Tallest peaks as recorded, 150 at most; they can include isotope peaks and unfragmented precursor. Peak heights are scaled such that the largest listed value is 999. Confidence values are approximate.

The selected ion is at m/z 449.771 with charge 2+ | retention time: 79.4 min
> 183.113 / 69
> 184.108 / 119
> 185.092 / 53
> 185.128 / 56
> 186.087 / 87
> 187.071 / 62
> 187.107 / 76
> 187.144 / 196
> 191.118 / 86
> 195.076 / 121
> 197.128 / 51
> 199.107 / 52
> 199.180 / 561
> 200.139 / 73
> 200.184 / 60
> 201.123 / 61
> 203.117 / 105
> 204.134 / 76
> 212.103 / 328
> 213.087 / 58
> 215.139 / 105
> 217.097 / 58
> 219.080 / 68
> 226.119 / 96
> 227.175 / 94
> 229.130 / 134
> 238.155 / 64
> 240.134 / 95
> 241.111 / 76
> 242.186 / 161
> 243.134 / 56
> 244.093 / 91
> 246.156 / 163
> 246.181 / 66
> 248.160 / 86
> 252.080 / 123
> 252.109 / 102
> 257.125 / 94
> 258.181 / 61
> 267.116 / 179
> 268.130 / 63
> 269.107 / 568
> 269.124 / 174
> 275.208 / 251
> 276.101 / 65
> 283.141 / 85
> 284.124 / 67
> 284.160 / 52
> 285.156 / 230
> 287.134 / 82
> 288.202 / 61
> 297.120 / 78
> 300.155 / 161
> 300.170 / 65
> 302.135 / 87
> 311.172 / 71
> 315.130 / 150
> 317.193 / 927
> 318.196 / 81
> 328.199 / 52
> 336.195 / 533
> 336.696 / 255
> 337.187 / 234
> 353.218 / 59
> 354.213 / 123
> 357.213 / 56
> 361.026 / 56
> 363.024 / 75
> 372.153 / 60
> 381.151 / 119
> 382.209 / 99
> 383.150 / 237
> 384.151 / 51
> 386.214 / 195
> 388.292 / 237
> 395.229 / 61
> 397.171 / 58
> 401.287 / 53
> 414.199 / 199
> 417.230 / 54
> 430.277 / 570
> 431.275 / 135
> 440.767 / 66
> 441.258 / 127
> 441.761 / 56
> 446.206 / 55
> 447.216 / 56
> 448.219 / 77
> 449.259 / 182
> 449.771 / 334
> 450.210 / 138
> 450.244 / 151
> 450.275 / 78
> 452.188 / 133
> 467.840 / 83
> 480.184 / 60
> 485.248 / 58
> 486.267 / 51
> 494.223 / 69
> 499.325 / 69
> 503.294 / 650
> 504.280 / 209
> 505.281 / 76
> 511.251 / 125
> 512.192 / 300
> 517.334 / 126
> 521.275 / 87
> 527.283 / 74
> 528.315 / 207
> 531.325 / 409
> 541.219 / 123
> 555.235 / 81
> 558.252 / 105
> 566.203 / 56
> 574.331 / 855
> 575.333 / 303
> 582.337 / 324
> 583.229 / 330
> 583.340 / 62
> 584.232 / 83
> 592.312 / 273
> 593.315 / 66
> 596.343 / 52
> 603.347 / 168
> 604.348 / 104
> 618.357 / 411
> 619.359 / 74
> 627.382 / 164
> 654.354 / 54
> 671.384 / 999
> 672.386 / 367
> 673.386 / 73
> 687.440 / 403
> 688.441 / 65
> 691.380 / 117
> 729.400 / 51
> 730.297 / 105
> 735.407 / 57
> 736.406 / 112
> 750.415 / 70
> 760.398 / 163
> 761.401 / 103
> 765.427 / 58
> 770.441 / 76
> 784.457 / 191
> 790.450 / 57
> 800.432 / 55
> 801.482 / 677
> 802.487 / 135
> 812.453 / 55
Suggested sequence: PNGLELKK
Match probability: 99%
Alternatives: none close
Chemical formula: C40H71N11O12; Theoretical neutral mass: 897.5284 Da; Backbone bonds with an ion: 6 of 7; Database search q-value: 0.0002; Protein match: Gamma-glutamyl phosphate reductase (proA, Q8KCE9); Taxon: Chlorobaculum tepidum; Order not fixed by the main ion series: none
Annotation: 275.208 y2, 388.292 y3, 517.334 y4, 687.440 y6, 801.482 y7, 212.103 b2, 269.124 b3, 382.209 b4, 511.251 b5, 258.181 y2-17, 499.325 y4-18, 784.457 y7-17, 195.076 b2-17, 494.223 b5-17, 735.407 b7-17, 184.108 a2, 354.213 a4, 440.767 precursor-18^2+, 441.258 precursor-17^2+, 449.771 precursor^2+, 441.761 precursor-17^2+ isotope, 450.275 precursor^2+ isotope, 688.441 y6 isotope, 802.487 y7 isotope

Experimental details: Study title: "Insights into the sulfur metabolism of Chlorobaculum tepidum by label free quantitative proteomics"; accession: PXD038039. The sample was taken from Chlorobaculum tepidum TLS. Conditions of this sample: material: whole cell lysate; time: 40 hours post incubation. The digesting enzyme was trypsin. For these spectra the fragmentation method was HCD.